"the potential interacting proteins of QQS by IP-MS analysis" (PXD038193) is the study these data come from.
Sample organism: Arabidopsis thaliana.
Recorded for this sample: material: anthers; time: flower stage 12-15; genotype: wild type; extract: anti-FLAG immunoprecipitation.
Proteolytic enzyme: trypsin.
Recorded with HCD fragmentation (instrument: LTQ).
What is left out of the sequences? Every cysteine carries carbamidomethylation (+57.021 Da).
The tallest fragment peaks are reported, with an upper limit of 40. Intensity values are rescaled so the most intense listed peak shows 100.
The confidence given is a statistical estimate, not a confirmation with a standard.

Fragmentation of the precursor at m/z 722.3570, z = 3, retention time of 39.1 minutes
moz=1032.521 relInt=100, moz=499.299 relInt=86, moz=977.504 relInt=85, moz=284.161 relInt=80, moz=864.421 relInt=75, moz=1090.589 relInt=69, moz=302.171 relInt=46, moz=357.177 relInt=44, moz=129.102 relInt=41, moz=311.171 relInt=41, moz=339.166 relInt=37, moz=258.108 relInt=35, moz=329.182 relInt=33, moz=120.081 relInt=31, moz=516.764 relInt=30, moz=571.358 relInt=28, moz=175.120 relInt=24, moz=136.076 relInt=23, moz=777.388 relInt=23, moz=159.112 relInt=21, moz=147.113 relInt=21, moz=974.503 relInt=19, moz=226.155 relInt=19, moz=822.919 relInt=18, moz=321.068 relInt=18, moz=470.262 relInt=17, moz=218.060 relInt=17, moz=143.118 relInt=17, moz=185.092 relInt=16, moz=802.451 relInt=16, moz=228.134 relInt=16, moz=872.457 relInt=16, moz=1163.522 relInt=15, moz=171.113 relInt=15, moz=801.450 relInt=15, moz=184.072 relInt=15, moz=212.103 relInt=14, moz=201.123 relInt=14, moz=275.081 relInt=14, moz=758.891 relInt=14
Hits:
#1 GCGFVQFVNRPNAEEALEK [high, 90%]
Calculated monoisotopic mass: 2164.0371 Da; Mass error: +5.6 ppm; Intensity explained: 15%
Ion assignments:
* 120.08 = immonium F
* 129.10 = y(1)-H2O
* 147.11 = y(1)
* 218.06 = b(2)
* 275.08 = b(3)
* 758.89 = y(13)++
* 822.92 = y(14)++
* 872.46 = y(15)++
* 974.50 = y(17)++